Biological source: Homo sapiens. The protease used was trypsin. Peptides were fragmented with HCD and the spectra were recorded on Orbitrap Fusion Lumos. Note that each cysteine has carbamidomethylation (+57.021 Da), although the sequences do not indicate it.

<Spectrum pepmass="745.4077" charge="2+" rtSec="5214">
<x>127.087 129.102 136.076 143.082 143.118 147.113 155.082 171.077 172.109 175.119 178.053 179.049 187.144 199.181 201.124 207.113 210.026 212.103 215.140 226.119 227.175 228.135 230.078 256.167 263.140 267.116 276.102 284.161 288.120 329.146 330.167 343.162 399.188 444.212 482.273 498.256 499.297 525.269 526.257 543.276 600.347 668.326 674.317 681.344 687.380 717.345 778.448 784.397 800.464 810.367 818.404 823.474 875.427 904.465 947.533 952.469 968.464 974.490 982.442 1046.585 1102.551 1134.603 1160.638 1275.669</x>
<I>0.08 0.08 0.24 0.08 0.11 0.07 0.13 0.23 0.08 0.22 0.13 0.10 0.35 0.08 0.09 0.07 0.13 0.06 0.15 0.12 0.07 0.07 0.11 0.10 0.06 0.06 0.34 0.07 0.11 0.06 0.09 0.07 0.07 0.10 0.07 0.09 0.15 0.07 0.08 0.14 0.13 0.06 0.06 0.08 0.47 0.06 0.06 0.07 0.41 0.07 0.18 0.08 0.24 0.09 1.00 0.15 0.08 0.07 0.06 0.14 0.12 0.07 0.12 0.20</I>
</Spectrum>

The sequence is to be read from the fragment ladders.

The precursor has m/z 745.4077 and charge 2+, which gives a neutral mass of 1488.801 Da.

y ions read from the C-terminal end; the starting point is water plus a proton (19.018):
y1 175.119: +156.101 = R
y ion 499.297: +324.178 = residues left unassigned
y ion 600.347: +101.050 = T
y ion 687.380: +87.033 = S
y ion 800.464: +113.084 = L/I
y ion 947.533: +147.069 = F
y ion 1160.638: +213.105 = possibly G + R, or N + V (order not shown)
y ion 1275.669: +115.031 = D
Spacing between the final y ion and MH+: 214.14 = possibly L/I + T (order not shown)

b series, reading in from the N-terminus, initial value a proton (1.007):
b2 215.140: +214.133 = possibly L/I + T (order not shown)
b3 330.167: +115.027 = D
b4 444.212: +114.045 = N
b5 543.276: +99.064 = V

Putting the steps together: <gap 214.133>DNVFLST<gap 324.178>R. This is not a full sequence. Each L may be isoleucine.

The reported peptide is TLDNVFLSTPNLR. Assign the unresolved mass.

214.133 = TL (calculated 214.132)
324.178 = PNL (calculated 324.180)
Calculated mass 1488.794 Da; observed 1488.801 Da.

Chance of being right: 0.99
Assigned peaks: 175.119 (y1) | 499.297 (y4) | 600.347 (y5) | 687.380 (y6) | 800.464 (y7) | 947.533 (y8) | 1160.638 (y10) | 1275.669 (y11) | 215.140 (b2) | 330.167 (b3) | 444.212 (b4) | 543.276 (b5) | 482.273 (y4-NH3) | 525.269 (b5-H2O) | 526.257 (b5-NH3) | 974.490 (b9-NH3) | 187.144 (a2) | 201.124 (int(LS)) | 212.103 (int(PN)) | 228.135 (int(NL)) | 230.078 (int(DN)) | 329.146 (int(DNV)) | 343.162 (int(LDN))